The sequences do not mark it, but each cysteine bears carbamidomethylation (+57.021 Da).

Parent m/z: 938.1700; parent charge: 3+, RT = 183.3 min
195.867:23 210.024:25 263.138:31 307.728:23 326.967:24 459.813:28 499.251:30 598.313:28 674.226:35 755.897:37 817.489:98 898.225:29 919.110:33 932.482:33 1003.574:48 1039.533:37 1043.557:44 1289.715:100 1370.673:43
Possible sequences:
1. AIDQAVQEAIEQNIASQSVTPFILAR | 0.60
Measured neutral mass: 2811.488 Da
Peak annotations: 499.251: b5, 598.313: b6, 817.489: y7, 932.482: precursor-NH3³⁺, 1003.574: y9, 1039.533: b10, 1289.715: y12

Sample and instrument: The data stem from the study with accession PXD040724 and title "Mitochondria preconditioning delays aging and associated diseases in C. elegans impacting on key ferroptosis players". Species of origin: Caenorhabditis elegans. About 4000 worms per sample lysed with a TissueLyser II, in-solution tryptic digestion, micro-SPE clean-up, LC-MS/MS on a Q Exactive. Conditions of this sample: material: whole worms; extract: tryptic digest of worm lysate. Enzyme: trypsin. The instrument used was Q Exactive.